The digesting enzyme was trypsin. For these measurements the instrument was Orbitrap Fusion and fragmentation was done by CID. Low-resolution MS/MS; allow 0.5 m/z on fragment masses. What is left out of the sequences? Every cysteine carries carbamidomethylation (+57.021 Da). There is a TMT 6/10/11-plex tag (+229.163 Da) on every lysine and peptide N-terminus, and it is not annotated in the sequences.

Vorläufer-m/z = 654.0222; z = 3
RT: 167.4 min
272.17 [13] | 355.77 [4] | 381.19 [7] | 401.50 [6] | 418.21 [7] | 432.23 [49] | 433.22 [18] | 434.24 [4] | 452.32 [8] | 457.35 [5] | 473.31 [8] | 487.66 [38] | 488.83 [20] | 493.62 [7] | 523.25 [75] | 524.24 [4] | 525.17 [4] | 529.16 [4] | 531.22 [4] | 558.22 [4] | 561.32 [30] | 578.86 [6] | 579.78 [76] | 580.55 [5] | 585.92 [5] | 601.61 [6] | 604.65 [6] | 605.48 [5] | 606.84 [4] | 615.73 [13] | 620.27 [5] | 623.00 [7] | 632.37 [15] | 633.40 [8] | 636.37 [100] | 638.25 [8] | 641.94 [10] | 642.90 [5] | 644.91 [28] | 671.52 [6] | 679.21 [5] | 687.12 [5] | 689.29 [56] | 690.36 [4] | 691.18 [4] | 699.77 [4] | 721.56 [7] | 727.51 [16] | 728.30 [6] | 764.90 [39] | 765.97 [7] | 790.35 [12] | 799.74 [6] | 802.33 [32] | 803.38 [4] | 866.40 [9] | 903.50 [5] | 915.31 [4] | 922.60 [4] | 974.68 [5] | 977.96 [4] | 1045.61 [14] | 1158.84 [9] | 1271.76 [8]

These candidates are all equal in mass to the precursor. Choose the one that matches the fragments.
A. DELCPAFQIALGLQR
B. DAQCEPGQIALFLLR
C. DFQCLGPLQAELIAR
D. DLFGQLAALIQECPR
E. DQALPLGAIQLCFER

Answer: D
Counting the matched b and y ions gives 6 for A, 2 for B, 3 for C, 17 for D and 1 for E.

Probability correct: 99%
Ion assignments:
ion	m/z
y(2)	272.17
y(3)	432.23
y(3) M+1	433.22
b(7)(2+)	487.66
b(8)(2+)	523.25
y(4)	561.32
b(9)(2+)	579.78
y(10)(2+)	585.92
b(10)(2+)	636.37
y(5)	689.29
y(5) M+1	690.36
b(12)(2+)	764.90
b(5)	790.35
y(6)	802.33
y(6) M+1	803.38
b(6)	903.50
b(7)	974.68
b(8)	1045.61
b(9)	1158.84
b(10)	1271.76